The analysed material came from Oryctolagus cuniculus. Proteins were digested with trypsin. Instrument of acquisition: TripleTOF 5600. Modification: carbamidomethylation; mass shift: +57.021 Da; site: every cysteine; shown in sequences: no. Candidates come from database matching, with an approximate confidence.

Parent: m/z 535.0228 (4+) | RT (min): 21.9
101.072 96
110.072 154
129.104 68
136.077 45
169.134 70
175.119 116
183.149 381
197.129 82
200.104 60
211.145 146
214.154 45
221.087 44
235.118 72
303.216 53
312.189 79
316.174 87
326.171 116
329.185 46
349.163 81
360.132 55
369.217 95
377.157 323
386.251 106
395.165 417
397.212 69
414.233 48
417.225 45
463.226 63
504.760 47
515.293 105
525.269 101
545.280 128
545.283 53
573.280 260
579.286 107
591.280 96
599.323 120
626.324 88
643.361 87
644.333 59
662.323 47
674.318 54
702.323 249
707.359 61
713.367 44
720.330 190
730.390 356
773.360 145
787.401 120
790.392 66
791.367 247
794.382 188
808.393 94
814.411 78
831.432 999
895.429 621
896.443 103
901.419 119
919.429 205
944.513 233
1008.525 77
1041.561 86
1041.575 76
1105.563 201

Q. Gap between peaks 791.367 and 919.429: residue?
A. The interval measures 128.062 and matches glutamine (Q), residue mass 128.059.

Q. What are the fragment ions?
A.
175.119,y1
303.216,y2
579.286,y4
707.359,y5
794.382,y6
895.429,y7
1008.525,y8
504.760,y8++
1105.563,y9
395.165,b3
591.280,b5
720.330,b6
791.367,b7
919.429,b8
386.251,y3-CH4SO
515.293,y4-CH4SO
831.432,y7-CH4SO
944.513,y8-CH4SO
1041.561,y9-CH4SO
814.411,y14-H2O++
377.157,b3-H2O
573.280,b5-H2O
702.323,b6-H2O
773.360,b7-H2O
901.419,b8-H2O
169.134,internal PV-CO
183.149,internal IP-CO
197.129,internal PV
200.104,internal AQ
211.145,internal IP
235.118,internal HP
312.189,internal PIT
326.171,internal PVE
463.226,internal HPVE
525.269,internal PVEAQ
101.072,immonium Q
110.072,immonium H

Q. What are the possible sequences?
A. EQHPVEAQIPITSQEM[+15.9949]KR
Estimated confidence: 99%

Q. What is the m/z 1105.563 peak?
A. The annotation at m/z 1105.563 is y9, which stands for the last 9 residues (PITSQEMKR), charge 1+.

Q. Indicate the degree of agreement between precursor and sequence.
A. m/z (calc) = 535.0231; error = -0.6 ppm.